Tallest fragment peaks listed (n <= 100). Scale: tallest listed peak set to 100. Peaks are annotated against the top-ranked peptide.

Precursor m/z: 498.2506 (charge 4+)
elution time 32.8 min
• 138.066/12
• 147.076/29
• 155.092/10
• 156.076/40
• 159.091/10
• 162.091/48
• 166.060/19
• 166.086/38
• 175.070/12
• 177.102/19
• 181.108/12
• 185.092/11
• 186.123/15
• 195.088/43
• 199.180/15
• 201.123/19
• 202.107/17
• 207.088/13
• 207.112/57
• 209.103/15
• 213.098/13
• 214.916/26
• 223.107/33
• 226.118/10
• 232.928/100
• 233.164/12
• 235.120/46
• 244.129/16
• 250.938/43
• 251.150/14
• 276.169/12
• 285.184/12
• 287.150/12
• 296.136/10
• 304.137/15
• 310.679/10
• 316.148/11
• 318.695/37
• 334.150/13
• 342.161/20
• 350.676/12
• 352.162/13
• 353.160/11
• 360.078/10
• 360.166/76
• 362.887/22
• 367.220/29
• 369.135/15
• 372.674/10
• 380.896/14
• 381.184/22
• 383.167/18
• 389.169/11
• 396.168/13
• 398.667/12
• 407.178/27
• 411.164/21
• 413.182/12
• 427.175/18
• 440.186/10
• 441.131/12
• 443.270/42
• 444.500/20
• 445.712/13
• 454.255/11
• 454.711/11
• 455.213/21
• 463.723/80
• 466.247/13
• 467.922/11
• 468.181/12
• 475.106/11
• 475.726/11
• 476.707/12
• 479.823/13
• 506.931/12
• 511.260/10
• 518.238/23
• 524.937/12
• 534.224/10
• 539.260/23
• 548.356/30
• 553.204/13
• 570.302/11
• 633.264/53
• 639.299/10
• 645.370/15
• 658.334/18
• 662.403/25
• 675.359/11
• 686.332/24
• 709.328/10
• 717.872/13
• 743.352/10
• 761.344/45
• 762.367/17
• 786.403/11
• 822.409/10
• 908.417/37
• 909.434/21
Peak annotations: 166.086 is y1, 207.112 is a2, 223.107 is y2, 296.136 is SAH internal, 360.166 is y3, 372.674 is y7-NH3(2+), 381.184 is y7(2+), 411.164 is DSAH internal, 445.712 is y8-H2O(2+), 454.711 is y8(2+), 511.260 is y9(2+), 518.238 is y5, 633.264 is y6, 717.872 is y13(2+), 743.352 is y7-H2O, 761.344 is y7, 786.403 is y14(2+), 908.417 is y8
Top hit: FSSPHGKDLLFKDSAHGF
Confidence: very high
Competing matches: none
Modifications: none
Formula: C92H132N24O26
Precursor mass error: -0.6 ppm
Matched intensity: 24%
Bond coverage: 10 of 17
From protein: Serotransferrin (TF, P02787)
Measured neutral mass: 1988.973 Da
Order taken from the database: F1-P4, G6-L9, S14-A15

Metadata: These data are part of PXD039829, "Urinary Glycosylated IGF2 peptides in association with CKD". The sample was obtained from Homo sapiens. Conditions of this sample: material: urine; method: CE-MS/MS, Orbitrap Velos, positive mode, HCD. There was no protease digestion in this experiment.